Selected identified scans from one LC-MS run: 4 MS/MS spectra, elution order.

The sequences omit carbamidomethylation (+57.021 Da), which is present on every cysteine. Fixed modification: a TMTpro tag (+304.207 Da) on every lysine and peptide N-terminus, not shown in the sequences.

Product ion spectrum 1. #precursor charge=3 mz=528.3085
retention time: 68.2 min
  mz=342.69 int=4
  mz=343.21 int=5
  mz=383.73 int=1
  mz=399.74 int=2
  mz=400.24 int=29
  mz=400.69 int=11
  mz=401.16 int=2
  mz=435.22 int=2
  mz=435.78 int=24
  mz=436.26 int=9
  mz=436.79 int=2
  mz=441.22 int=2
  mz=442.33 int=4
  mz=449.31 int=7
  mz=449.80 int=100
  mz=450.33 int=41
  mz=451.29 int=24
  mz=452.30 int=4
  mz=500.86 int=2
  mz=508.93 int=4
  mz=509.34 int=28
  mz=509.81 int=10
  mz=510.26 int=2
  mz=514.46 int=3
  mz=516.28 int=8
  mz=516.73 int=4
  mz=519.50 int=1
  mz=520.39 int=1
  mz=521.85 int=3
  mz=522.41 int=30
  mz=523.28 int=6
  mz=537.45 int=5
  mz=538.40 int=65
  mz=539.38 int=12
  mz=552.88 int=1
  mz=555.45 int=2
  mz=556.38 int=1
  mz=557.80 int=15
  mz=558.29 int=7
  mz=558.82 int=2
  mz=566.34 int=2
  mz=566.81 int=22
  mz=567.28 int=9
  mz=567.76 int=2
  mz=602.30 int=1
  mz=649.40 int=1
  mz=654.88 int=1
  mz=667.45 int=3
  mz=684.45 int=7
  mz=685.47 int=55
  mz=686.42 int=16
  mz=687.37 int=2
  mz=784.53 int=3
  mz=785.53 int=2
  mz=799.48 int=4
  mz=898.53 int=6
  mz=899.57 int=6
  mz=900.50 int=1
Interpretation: HLEDVFSK, probability 99%
Peak assignments:
  mz=342.69 int=4 ?
  mz=343.21 int=5 ?
  mz=383.73 int=1 ?
  mz=399.74 int=2 ?
  mz=400.24 int=29 b4 2+
  mz=400.69 int=11 ?
  mz=401.16 int=2 ?
  mz=435.22 int=2 ?
  mz=435.78 int=24 ?
  mz=436.26 int=9 ?
  mz=436.79 int=2 ?
  mz=441.22 int=2 ?
  mz=442.33 int=4 b1
  mz=449.31 int=7 ?
  mz=449.80 int=100 b5 2+
  mz=450.33 int=41 ?
  mz=451.29 int=24 ?
  mz=452.30 int=4 ?
  mz=500.86 int=2 ?
  mz=508.93 int=4 ?
  mz=509.34 int=28 ?
  mz=509.81 int=10 ?
  mz=510.26 int=2 ?
  mz=514.46 int=3 ?
  mz=516.28 int=8 ?
  mz=516.73 int=4 ?
  mz=519.50 int=1 ?
  mz=520.39 int=1 ?
  mz=521.85 int=3 ?
  mz=522.41 int=30 prec-H2O 3+
  mz=523.28 int=6 ?
  mz=537.45 int=5 b2-H2O
  mz=538.40 int=65 y2
  mz=539.38 int=12 y2 iso1
  mz=552.88 int=1 ?
  mz=555.45 int=2 ?
  mz=556.38 int=1 ?
  mz=557.80 int=15 b7-H2O 2+
  mz=558.29 int=7 ?
  mz=558.82 int=2 ?
  mz=566.34 int=2 ?
  mz=566.81 int=22 b7 2+
  mz=567.28 int=9 ?
  mz=567.76 int=2 ?
  mz=602.30 int=1 ?
  mz=649.40 int=1 ?
  mz=654.88 int=1 ?
  mz=667.45 int=3 ?
  mz=684.45 int=7 b3
  mz=685.47 int=55 y3
  mz=686.42 int=16 y3 iso1
  mz=687.37 int=2 ?
  mz=784.53 int=3 y4
  mz=785.53 int=2 y4 iso1
  mz=799.48 int=4 b4
  mz=898.53 int=6 b5
  mz=899.57 int=6 y5
  mz=900.50 int=1 y5 iso1

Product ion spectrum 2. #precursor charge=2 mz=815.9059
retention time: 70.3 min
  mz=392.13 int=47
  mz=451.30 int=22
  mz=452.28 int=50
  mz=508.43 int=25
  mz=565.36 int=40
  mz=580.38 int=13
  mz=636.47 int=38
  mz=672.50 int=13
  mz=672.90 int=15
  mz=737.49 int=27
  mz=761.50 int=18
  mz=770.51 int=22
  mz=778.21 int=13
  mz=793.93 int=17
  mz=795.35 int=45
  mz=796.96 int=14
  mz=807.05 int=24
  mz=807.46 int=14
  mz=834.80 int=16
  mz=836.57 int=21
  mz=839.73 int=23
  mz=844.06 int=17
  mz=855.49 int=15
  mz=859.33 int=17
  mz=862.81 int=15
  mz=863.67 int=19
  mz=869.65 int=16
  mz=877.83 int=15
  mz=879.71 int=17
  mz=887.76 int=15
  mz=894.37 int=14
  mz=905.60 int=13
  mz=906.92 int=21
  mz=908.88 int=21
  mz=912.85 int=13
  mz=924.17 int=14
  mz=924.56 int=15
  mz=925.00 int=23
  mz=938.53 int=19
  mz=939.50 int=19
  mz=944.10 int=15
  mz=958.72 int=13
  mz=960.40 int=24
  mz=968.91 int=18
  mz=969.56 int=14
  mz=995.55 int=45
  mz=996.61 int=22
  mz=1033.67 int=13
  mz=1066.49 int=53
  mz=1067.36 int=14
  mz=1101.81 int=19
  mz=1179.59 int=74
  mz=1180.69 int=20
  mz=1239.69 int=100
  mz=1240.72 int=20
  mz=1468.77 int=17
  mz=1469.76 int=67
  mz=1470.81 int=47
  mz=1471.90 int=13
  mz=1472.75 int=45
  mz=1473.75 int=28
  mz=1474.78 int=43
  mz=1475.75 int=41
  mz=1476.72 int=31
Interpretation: FLATVCQDCGR, probability 99%
Peak assignments:
  mz=392.13 int=47 y3
  mz=451.30 int=22 ?
  mz=452.28 int=50 b1
  mz=508.43 int=25 ?
  mz=565.36 int=40 b2
  mz=580.38 int=13 ?
  mz=636.47 int=38 b3
  mz=672.50 int=13 ?
  mz=672.90 int=15 ?
  mz=737.49 int=27 b4
  mz=761.50 int=18 ?
  mz=770.51 int=22 ?
  mz=778.21 int=13 ?
  mz=793.93 int=17 ?
  mz=795.35 int=45 y6
  mz=796.96 int=14 ?
  mz=807.05 int=24 prec-H2O 2+
  mz=807.46 int=14 ?
  mz=834.80 int=16 ?
  mz=836.57 int=21 b5
  mz=839.73 int=23 ?
  mz=844.06 int=17 ?
  mz=855.49 int=15 ?
  mz=859.33 int=17 ?
  mz=862.81 int=15 ?
  mz=863.67 int=19 ?
  mz=869.65 int=16 ?
  mz=877.83 int=15 ?
  mz=879.71 int=17 ?
  mz=887.76 int=15 ?
  mz=894.37 int=14 y7
  mz=905.60 int=13 ?
  mz=906.92 int=21 ?
  mz=908.88 int=21 ?
  mz=912.85 int=13 ?
  mz=924.17 int=14 ?
  mz=924.56 int=15 ?
  mz=925.00 int=23 ?
  mz=938.53 int=19 ?
  mz=939.50 int=19 ?
  mz=944.10 int=15 ?
  mz=958.72 int=13 ?
  mz=960.40 int=24 ?
  mz=968.91 int=18 ?
  mz=969.56 int=14 ?
  mz=995.55 int=45 y8
  mz=996.61 int=22 ?
  mz=1033.67 int=13 ?
  mz=1066.49 int=53 y9
  mz=1067.36 int=14 y9 iso1
  mz=1101.81 int=19 ?
  mz=1179.59 int=74 y10
  mz=1180.69 int=20 y10 iso1
  mz=1239.69 int=100 b8
  mz=1240.72 int=20 b8 iso1
  mz=1468.77 int=17 ?
  mz=1469.76 int=67 ?
  mz=1470.81 int=47 ?
  mz=1471.90 int=13 ?
  mz=1472.75 int=45 ?
  mz=1473.75 int=28 ?
  mz=1474.78 int=43 ?
  mz=1475.75 int=41 ?
  mz=1476.72 int=31 ?

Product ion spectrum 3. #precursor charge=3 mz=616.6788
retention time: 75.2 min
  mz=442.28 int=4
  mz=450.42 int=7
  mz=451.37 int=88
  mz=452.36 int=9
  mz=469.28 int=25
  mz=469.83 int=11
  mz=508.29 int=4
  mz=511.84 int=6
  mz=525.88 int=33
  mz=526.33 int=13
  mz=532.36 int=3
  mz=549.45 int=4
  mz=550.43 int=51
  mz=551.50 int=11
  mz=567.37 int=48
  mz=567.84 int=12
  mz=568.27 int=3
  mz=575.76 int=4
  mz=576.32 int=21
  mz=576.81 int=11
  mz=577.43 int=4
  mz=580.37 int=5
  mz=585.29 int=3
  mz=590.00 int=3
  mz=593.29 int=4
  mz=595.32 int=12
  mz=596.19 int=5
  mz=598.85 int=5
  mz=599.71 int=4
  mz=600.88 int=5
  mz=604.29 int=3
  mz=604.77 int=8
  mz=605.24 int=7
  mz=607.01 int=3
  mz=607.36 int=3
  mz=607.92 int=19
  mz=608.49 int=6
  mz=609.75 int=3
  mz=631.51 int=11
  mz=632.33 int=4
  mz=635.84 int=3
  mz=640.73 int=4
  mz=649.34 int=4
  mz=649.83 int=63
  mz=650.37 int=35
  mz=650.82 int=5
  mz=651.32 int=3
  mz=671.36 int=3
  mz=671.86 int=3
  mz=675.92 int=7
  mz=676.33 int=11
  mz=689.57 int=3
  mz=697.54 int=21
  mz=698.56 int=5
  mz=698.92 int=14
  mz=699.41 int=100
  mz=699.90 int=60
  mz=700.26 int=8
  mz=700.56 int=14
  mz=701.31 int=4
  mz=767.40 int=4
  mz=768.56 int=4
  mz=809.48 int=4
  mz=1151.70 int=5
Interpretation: NIVSDCSAFVK, probability 99%
Peak assignments:
  mz=442.28 int=4 ?
  mz=450.42 int=7 ?
  mz=451.37 int=88 y1
  mz=452.36 int=9 y1 iso1
  mz=469.28 int=25 ?
  mz=469.83 int=11 ?
  mz=508.29 int=4 y6 2+
  mz=511.84 int=6 ?
  mz=525.88 int=33 ?
  mz=526.33 int=13 ?
  mz=532.36 int=3 ?
  mz=549.45 int=4 ?
  mz=550.43 int=51 y2
  mz=551.50 int=11 y2 iso1
  mz=567.37 int=48 b8-H2O 2+
  mz=567.84 int=12 ?
  mz=568.27 int=3 ?
  mz=575.76 int=4 ?
  mz=576.32 int=21 b8 2+
  mz=576.81 int=11 ?
  mz=577.43 int=4 ?
  mz=580.37 int=5 ?
  mz=585.29 int=3 ?
  mz=590.00 int=3 ?
  mz=593.29 int=4 ?
  mz=595.32 int=12 ?
  mz=596.19 int=5 ?
  mz=598.85 int=5 ?
  mz=599.71 int=4 ?
  mz=600.88 int=5 ?
  mz=604.29 int=3 ?
  mz=604.77 int=8 ?
  mz=605.24 int=7 ?
  mz=607.01 int=3 ?
  mz=607.36 int=3 ?
  mz=607.92 int=19 ?
  mz=608.49 int=6 ?
  mz=609.75 int=3 ?
  mz=631.51 int=11 b3
  mz=632.33 int=4 b3 iso1
  mz=635.84 int=3 ?
  mz=640.73 int=4 ?
  mz=649.34 int=4 ?
  mz=649.83 int=63 b9 2+
  mz=650.37 int=35 ?
  mz=650.82 int=5 ?
  mz=651.32 int=3 ?
  mz=671.36 int=3 ?
  mz=671.86 int=3 ?
  mz=675.92 int=7 ?
  mz=676.33 int=11 ?
  mz=689.57 int=3 ?
  mz=697.54 int=21 y3
  mz=698.56 int=5 y3 iso1
  mz=698.92 int=14 ?
  mz=699.41 int=100 b10 2+
  mz=699.90 int=60 ?
  mz=700.26 int=8 ?
  mz=700.56 int=14 ?
  mz=701.31 int=4 ?
  mz=767.40 int=4 ?
  mz=768.56 int=4 y4
  mz=809.48 int=4 ?
  mz=1151.70 int=5 b8

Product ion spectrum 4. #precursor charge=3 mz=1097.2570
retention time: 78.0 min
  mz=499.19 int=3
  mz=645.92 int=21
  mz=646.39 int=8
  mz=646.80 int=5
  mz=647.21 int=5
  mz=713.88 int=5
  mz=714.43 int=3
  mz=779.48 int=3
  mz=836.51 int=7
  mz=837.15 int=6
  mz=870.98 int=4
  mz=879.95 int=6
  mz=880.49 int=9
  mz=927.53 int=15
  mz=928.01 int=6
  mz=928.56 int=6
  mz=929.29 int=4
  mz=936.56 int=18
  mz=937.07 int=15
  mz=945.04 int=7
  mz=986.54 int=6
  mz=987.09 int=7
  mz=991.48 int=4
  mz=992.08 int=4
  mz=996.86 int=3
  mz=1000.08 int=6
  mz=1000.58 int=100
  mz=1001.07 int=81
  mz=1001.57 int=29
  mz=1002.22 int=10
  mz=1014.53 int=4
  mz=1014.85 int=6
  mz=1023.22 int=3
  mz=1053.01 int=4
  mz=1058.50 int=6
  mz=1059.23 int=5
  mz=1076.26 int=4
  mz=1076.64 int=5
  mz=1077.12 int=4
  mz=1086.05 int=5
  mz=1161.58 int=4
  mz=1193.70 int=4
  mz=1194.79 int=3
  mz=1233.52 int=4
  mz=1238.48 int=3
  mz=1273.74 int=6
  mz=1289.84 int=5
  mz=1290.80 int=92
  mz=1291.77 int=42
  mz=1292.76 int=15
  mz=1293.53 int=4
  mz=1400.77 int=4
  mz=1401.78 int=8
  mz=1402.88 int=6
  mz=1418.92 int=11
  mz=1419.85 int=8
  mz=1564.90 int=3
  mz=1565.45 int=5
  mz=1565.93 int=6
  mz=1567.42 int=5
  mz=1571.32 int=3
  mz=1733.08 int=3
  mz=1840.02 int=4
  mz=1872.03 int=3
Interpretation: SGKDAVMEMNSIQPPKETTTNV, probability 90%
Peak assignments:
  mz=499.19 int=3 ?
  mz=645.92 int=21 y9 2+
  mz=646.39 int=8 ?
  mz=646.80 int=5 ?
  mz=647.21 int=5 ?
  mz=713.88 int=5 b8 2+
  mz=714.43 int=3 ?
  mz=779.48 int=3 b9 2+
  mz=836.51 int=7 b10 2+
  mz=837.15 int=6 ?
  mz=870.98 int=4 ?
  mz=879.95 int=6 b11 2+
  mz=880.49 int=9 ?
  mz=927.53 int=15 b12-H2O 2+
  mz=928.01 int=6 ?
  mz=928.56 int=6 ?
  mz=929.29 int=4 ?
  mz=936.56 int=18 b12 2+
  mz=937.07 int=15 ?
  mz=945.04 int=7 ?
  mz=986.54 int=6 ?
  mz=987.09 int=7 ?
  mz=991.48 int=4 ?
  mz=992.08 int=4 ?
  mz=996.86 int=3 ?
  mz=1000.08 int=6 ?
  mz=1000.58 int=100 b13 2+
  mz=1001.07 int=81 ?
  mz=1001.57 int=29 ?
  mz=1002.22 int=10 ?
  mz=1014.53 int=4 ?
  mz=1014.85 int=6 ?
  mz=1023.22 int=3 ?
  mz=1053.01 int=4 ?
  mz=1058.50 int=6 ?
  mz=1059.23 int=5 ?
  mz=1076.26 int=4 ?
  mz=1076.64 int=5 ?
  mz=1077.12 int=4 ?
  mz=1086.05 int=5 ?
  mz=1161.58 int=4 ?
  mz=1193.70 int=4 y8
  mz=1194.79 int=3 y8 iso1
  mz=1233.52 int=4 ?
  mz=1238.48 int=3 ?
  mz=1273.74 int=6 y9-NH3
  mz=1289.84 int=5 ?
  mz=1290.80 int=92 y9
  mz=1291.77 int=42 y9 iso1
  mz=1292.76 int=15 ?
  mz=1293.53 int=4 ?
  mz=1400.77 int=4 y10-H2O
  mz=1401.78 int=8 y10-NH3
  mz=1402.88 int=6 y10-NH3 iso1
  mz=1418.92 int=11 y10
  mz=1419.85 int=8 y10 iso1
  mz=1564.90 int=3 ?
  mz=1565.45 int=5 ?
  mz=1565.93 int=6 ?
  mz=1567.42 int=5 ?
  mz=1571.32 int=3 ?
  mz=1733.08 int=3 y13
  mz=1840.02 int=4 ?
  mz=1872.03 int=3 b12

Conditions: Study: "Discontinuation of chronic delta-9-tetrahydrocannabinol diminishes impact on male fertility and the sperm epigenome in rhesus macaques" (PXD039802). organism=Macaca mulatta. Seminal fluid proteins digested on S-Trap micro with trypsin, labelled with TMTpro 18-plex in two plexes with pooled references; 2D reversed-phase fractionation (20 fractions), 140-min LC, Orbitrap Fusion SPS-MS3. Recorded for this sample: run type: fraction series; material: seminal fluid; mixed conditions: pre-THC, moderate THC, heavy THC and post-discontinuation samples plus pooled reference. The digesting enzyme was trypsin. Instrument: Orbitrap Fusion. MS2 resolution: low (0.5 m/z tolerance).